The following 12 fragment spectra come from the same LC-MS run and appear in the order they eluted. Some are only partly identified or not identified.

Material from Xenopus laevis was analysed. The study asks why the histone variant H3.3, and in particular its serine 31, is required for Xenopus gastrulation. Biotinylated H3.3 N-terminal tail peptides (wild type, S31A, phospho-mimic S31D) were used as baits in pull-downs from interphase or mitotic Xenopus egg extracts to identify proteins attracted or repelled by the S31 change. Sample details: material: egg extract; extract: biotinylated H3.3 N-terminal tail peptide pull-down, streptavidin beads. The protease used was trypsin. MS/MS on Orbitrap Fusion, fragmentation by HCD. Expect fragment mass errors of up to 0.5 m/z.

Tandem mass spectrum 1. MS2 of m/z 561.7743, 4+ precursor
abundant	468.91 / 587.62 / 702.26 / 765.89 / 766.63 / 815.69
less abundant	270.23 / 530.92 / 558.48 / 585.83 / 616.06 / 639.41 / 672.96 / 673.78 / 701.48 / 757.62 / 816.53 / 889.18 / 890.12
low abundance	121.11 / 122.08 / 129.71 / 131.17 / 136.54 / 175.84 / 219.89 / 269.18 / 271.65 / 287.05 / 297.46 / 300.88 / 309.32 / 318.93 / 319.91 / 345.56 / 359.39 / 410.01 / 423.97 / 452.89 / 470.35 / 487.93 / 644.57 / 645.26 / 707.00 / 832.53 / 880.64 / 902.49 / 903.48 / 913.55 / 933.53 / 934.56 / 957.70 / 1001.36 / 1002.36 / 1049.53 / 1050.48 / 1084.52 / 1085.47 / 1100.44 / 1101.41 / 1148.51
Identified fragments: -
Possible sequences: none found

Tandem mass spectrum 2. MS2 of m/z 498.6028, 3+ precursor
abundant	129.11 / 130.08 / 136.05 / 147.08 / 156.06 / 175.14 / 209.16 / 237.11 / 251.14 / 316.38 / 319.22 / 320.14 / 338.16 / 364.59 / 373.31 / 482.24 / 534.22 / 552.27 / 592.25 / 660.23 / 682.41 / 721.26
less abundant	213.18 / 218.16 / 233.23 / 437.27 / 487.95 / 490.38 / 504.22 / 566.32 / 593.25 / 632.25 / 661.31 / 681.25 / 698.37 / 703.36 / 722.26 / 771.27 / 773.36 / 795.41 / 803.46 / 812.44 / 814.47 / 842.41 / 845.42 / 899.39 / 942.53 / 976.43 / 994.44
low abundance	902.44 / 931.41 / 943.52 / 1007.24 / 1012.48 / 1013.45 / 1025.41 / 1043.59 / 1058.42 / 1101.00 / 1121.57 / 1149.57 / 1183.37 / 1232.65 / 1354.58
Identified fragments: y1-H2O at 129.11; y1 at 147.08; b3++ at 209.16; y2 at 218.16; a2 at 233.23; y3 at 319.22; y9++ at 482.24; y6 at 592.25; y6 M+1 at 593.25; b5 at 660.23; b5 M+1 at 661.31; y7-H2O at 703.36; y7 at 721.26; y7 M+1 at 722.26; b6 at 773.36; b7 at 902.44; b9-H2O at 1058.42
Possible sequences:
#1 FLRNELESSVTAK (highly likely)
Chemical formula: C65H108N18O22; Calculated monoisotopic mass: 1492.7886 Da

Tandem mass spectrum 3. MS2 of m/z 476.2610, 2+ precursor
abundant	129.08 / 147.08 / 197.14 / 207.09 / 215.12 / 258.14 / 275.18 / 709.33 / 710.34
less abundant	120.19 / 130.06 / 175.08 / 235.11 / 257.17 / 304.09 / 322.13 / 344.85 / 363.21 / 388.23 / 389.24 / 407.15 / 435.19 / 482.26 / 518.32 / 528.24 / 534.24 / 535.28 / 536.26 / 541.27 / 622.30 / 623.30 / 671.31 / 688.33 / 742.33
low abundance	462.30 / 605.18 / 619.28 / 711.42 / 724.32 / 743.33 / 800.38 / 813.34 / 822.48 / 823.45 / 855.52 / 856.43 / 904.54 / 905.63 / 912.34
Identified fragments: imm. F at 120.19; y1-H2O at 129.08; y1 at 147.08; a2 at 215.12; y2-H2O at 257.17; y2-NH3 at 258.14; y2 at 275.18; y3 at 388.23; y4-NH3 at 518.32; y4 at 535.28; y5-NH3 at 605.18; y5 at 622.30; y5 M+1 at 623.30; y6 at 709.33; y6 M+1 at 710.34; y7 at 822.48
Possible sequences:
#1 ELSSFIQK (almost certain)
Chemical formula: C43H70N10O14; Calculated monoisotopic mass: 950.5073 Da

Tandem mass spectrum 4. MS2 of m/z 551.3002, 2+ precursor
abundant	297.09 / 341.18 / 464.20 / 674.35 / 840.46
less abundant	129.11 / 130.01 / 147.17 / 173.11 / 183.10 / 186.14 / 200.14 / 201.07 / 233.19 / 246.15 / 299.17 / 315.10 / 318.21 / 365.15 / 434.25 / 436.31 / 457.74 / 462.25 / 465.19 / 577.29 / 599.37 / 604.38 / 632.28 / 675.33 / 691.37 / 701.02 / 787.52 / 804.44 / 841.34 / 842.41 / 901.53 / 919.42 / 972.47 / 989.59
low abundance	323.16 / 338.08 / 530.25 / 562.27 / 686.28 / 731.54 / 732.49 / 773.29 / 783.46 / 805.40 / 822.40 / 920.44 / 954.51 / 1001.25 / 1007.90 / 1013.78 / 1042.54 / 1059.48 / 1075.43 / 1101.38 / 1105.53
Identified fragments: y1-H2O at 129.11; y1 at 147.17; a2 at 173.11; b2-H2O at 183.10; b2 at 201.07; b3-H2O at 297.09; b3 at 315.10; y4 at 464.20; y4 M+1 at 465.19; y5 at 577.29; y6 at 674.35; y7 at 787.52; y8 at 901.53; y9-H2O at 954.51; y9 at 972.47
Possible sequences:
#1 EANLPLPGYK (almost certain)
Chemical formula: C51H80N12O15; Calculated monoisotopic mass: 1100.5866 Da

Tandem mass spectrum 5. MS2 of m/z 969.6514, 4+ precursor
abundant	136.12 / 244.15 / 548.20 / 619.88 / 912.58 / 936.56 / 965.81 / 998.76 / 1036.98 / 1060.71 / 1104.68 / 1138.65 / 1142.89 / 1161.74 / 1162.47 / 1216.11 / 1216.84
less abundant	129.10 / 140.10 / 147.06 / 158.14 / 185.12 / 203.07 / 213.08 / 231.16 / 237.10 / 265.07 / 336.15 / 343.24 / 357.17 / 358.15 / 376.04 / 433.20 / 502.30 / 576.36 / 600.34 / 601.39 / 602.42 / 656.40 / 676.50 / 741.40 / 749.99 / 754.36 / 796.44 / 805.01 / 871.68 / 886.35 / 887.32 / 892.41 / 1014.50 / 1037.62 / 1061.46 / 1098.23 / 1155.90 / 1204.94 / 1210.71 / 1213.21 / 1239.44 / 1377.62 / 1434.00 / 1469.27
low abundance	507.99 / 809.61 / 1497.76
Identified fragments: -
Possible sequences: none found

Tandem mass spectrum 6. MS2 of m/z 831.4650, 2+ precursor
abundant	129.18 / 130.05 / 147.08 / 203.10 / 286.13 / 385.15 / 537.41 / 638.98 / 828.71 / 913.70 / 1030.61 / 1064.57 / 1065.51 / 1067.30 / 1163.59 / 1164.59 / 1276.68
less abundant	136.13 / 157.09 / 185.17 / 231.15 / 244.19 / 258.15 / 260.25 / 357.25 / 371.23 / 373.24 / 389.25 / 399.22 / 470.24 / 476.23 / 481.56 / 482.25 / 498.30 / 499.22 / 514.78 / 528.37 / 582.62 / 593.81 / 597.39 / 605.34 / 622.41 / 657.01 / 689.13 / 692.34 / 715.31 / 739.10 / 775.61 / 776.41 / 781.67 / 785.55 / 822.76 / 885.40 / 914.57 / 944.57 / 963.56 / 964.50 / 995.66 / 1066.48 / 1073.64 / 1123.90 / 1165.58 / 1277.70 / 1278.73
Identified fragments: -
Possible sequences: no confident match

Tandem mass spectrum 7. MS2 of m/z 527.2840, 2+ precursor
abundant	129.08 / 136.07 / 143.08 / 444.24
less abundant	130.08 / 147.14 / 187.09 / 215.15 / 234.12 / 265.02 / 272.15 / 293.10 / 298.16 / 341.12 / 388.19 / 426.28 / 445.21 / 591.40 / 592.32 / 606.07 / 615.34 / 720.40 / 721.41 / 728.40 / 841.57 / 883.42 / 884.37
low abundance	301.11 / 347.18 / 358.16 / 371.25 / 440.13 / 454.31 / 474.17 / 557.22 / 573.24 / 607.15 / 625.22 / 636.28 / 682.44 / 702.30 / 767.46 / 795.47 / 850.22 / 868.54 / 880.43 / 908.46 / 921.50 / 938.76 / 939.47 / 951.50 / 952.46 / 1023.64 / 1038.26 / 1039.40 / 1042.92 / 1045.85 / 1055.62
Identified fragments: y1-H2O at 129.08; imm. Y at 136.07; a2 at 143.08; y1 at 147.14; y2 at 234.12; y3 at 347.18; y4-H2O at 426.28; y4 at 444.24; y5-H2O at 573.24; y5 at 591.40; y6 at 720.40; y6 M+1 at 721.41; y7 at 883.42; y7 M+1 at 884.37
Possible sequences:
#1 GLYEFPLSK (almost certain)
Chemical formula: C51H76N10O14; Calculated monoisotopic mass: 1052.5542 Da

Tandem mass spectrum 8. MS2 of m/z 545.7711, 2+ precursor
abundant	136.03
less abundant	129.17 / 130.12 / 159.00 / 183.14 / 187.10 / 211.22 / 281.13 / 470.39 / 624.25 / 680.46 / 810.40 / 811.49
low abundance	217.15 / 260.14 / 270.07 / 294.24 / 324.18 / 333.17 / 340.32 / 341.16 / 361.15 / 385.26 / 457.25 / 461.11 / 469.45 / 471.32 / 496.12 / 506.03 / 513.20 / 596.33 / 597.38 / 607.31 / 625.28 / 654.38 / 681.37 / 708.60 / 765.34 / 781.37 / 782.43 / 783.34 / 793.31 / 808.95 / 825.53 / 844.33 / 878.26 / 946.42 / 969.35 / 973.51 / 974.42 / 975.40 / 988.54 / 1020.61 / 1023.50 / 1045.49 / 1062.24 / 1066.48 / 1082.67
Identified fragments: imm. Y at 136.03; imm. W at 159.00; y2 at 281.13; b4 at 496.12; a5 at 596.33; b5-NH3 at 607.31; b5 at 624.25; y6-H2O at 781.37; b6-NH3 at 793.31; b6 at 810.40; b7 at 973.51
Possible sequences:
#1 KYGFQWYV (more likely than not)

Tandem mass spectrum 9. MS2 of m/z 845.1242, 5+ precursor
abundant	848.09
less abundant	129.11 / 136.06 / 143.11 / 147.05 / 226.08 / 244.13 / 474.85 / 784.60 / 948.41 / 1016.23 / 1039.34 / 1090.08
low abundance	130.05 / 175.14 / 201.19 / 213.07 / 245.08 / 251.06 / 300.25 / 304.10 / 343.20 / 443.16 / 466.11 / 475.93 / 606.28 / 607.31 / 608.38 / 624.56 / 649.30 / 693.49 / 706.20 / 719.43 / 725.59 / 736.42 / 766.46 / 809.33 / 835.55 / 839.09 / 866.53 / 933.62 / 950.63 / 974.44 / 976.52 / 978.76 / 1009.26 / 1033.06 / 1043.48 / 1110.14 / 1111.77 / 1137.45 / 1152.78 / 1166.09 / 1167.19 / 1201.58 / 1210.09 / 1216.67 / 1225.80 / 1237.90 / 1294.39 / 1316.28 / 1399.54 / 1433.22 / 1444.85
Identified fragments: -
Possible sequences: no confident match

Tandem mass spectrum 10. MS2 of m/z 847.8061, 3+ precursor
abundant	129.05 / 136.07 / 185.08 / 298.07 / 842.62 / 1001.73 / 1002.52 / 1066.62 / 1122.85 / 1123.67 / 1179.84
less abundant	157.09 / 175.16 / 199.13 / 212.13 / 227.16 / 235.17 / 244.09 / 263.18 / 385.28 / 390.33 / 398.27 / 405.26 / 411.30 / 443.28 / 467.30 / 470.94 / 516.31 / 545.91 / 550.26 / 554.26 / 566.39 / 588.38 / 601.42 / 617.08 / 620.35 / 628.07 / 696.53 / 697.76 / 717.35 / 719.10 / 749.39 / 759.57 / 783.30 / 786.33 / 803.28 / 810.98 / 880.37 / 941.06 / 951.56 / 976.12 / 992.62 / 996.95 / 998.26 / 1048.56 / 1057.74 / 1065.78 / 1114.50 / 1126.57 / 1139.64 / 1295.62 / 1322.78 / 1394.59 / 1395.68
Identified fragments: y1-H2O at 129.05; a2 at 157.09; b2 at 185.08; b3 at 298.07; y3-NH3 at 405.26; b4 at 411.30; y4 at 550.26; b11-H2O++ at 588.38; b8 at 880.37; b18++ at 996.95; y17++ at 1001.73; y19++ at 1122.85; b12 at 1322.78
Possible sequences:
#1 ALIIEPSRELAEQTLNNVKQFK (highly likely)
Chemical formula: C113H189N31O35; Calculated monoisotopic mass: 2540.3962 Da

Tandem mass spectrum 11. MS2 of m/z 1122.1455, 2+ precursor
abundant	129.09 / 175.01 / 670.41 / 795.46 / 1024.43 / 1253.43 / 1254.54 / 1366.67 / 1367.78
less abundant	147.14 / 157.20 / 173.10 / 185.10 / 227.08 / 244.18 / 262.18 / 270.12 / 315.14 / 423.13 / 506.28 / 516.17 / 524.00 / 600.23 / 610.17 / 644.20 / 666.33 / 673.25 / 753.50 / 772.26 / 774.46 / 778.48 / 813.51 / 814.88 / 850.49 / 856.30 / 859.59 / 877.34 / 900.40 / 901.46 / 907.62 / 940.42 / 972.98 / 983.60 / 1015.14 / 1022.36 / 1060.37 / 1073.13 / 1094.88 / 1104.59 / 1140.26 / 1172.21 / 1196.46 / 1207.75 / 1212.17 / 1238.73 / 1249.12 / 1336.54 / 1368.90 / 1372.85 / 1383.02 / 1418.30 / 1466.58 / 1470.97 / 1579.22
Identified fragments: -
Possible sequences: none found

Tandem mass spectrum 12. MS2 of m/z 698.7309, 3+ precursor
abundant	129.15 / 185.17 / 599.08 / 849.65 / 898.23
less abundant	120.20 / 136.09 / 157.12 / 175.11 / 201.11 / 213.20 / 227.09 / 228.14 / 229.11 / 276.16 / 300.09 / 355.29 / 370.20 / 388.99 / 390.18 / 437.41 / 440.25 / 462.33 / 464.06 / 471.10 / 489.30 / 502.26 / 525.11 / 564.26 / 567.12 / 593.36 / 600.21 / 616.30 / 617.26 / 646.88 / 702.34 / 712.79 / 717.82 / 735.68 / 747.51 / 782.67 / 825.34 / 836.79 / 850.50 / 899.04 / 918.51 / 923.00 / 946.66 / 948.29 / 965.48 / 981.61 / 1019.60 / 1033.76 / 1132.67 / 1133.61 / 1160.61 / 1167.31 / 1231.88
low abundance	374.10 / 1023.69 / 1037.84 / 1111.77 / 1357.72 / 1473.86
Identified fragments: y1-H2O at 129.15; a2 at 157.12; b2 at 185.17; b3 at 300.09; y10++ at 567.12; y16+++ at 599.08; y5 or y11++ at 616.30; y6 at 747.51; y15++ at 849.65; y16++ at 898.23; y17-H2O++ at 946.66; y9 at 1019.60; y10 at 1132.67; y10 M+1 at 1133.61; y11 at 1231.88
Possible sequences:
#1 ALDPPQLQVISNAMSLLRK (almost certain)
Chemical formula: C92H160N26O27S; Calculated monoisotopic mass: 2093.1667 Da